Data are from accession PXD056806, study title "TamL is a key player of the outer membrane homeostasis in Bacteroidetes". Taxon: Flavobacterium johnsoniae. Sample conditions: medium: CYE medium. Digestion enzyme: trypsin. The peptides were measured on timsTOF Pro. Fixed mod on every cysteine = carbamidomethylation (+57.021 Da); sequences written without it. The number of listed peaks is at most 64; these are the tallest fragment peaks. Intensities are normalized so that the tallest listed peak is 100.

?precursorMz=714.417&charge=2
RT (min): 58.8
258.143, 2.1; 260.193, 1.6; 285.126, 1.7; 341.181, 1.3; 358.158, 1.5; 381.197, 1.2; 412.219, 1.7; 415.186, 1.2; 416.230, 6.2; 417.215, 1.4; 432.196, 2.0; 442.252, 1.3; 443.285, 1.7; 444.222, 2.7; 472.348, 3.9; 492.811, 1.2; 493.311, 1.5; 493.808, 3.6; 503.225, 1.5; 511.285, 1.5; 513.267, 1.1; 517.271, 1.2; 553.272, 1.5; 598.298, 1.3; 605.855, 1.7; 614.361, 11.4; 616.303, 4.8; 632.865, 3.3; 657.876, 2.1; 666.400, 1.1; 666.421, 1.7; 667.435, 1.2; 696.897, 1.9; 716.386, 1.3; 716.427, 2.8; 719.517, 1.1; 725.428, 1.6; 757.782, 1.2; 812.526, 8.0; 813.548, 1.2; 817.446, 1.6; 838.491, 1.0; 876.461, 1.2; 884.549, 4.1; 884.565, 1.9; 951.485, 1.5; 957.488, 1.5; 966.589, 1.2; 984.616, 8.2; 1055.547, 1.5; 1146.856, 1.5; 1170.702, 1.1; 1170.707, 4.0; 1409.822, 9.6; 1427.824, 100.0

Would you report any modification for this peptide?
None to report.

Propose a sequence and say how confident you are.
LSGWTAPKDVILK, 0.99

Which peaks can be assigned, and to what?
mz,ion
260.193,y2
472.348,y4
812.526,y7
984.616,y9
492.811,y9++
1170.702,y10
614.361,y11++
657.876,y12++
258.143,b3
444.222,b4
616.303,b6
1055.547,b10
966.589,y9-H2O
605.855,y11-NH3++
598.298,b6-H2O
412.219,b8-H2O++
416.230,a4
1427.824,parent
341.181,internal PKD
666.421,internal PKDVIL
493.311,y9++ 13C

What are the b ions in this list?
b3, b4, b6 and b10.